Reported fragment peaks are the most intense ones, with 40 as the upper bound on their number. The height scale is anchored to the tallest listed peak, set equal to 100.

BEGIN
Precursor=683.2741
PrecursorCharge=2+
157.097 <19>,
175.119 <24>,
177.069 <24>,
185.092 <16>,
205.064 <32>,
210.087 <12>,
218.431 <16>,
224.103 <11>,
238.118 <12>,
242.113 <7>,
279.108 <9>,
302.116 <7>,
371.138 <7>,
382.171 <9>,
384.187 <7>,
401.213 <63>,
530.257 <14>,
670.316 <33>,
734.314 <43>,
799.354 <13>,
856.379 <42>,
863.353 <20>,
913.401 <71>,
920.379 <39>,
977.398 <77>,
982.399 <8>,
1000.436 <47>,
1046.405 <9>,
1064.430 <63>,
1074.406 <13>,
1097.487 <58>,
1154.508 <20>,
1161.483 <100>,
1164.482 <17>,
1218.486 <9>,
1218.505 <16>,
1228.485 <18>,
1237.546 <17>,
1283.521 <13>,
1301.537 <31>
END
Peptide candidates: {"M[+15.9949]GPSGGEGM[+15.9949]EPER": "99%"}
Chemical formula: C52H84N16O23S2 | Mass error: -0.0 ppm | Bond coverage: 10 of 12 | From protein: LIM and SH3 domain protein 1 (LASP1, Q14847) | Protein positions: 131-143 | Precursor neutral mass: 1364.534 Da | Order not fixed by the main ion series: G8-M9, P11-E12
Peak labels:
157.10 → int. PS-CO
175.12 → y1
177.07 → a2
185.09 → int. PS
205.06 → b2
224.10 → int. GPS-H2O
238.12 → b3-CH4SO
242.11 → int. GPS
302.12 → b3
371.14 → b4-H2O
382.17 → b5-CH4SO
384.19 → y3-NH3
401.21 → y3
530.26 → y4
670.32 → y6-CH4SO
734.31 → y6
799.35 → y7-CH4SO
856.38 → y8-CH4SO
863.35 → y7
913.40 → y9-CH4SO
920.38 → y8
977.40 → y9
1000.44 → y10-CH4SO
1064.43 → y10
1097.49 → y11-CH4SO
1154.51 → y12-CH4SO
1161.48 → y11
1218.51 → y12

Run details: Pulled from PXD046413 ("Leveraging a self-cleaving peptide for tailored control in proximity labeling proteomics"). The sample derives from Homo sapiens. Sample conditions: material: cells; extract: streptavidin pull-down of biotinylated proteins. The enzyme used for digestion was trypsin. Spectra were acquired on Q Exactive HF. Where isotope peaks gave a fragment's charge, it was converted to its singly charged m/z.